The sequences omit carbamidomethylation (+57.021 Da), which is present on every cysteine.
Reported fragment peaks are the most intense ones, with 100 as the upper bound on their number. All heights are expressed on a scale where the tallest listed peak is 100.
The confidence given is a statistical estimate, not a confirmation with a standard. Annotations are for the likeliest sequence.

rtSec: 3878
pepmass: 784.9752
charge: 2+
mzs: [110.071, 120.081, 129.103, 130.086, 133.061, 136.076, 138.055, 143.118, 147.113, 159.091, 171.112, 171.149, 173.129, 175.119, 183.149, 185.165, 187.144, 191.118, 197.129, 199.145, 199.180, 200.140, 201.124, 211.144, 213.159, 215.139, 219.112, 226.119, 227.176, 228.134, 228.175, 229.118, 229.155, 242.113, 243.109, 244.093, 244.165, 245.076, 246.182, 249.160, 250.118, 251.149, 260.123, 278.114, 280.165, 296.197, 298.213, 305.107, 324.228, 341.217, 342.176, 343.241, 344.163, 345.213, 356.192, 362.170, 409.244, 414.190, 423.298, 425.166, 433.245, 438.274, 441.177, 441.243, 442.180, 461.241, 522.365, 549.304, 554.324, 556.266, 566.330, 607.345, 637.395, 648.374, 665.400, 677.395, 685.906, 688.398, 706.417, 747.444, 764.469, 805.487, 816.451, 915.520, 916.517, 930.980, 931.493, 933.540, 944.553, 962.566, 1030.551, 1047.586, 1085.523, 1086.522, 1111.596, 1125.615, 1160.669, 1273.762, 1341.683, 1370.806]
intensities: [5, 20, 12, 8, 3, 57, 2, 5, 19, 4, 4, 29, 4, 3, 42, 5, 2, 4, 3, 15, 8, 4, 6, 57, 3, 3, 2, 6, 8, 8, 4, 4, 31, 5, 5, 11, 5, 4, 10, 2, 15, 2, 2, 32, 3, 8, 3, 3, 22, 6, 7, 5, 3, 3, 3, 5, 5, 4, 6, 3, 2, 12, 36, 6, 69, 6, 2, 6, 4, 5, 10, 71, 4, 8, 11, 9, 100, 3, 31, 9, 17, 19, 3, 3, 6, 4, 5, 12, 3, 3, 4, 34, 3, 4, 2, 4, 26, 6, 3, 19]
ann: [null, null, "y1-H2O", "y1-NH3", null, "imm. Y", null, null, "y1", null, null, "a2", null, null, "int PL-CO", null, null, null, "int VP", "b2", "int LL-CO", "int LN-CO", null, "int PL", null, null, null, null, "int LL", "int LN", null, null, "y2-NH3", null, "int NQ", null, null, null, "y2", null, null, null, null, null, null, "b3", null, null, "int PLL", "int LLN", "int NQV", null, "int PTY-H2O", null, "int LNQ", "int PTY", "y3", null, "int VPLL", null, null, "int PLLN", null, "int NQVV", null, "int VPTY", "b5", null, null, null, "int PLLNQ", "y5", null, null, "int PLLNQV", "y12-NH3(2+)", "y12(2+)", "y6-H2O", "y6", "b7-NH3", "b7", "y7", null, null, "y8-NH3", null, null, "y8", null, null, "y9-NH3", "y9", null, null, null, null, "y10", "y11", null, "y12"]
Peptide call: VVPLLNQVVPTYVK
Match confidence: 0.99
Modifications: none | Chemical formula: C75H125N17O19 | Calculated mass: 1567.9338 Da | Cleavages seen: 11 of 13 | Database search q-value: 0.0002 | Protein's organism: Psylliodes chrysocephalus

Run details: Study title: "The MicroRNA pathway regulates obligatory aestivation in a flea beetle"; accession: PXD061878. The origin of the sample is Psylliodes chrysocephalus. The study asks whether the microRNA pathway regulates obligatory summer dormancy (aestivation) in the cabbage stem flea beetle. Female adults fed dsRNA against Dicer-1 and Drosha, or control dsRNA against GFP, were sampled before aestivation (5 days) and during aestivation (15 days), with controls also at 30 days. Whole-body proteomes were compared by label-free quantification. Sample conditions: material: whole body, adult females (pool of 4). Proteins were subjected to digestion with trypsin. Run on Q Exactive, fragmented with HCD.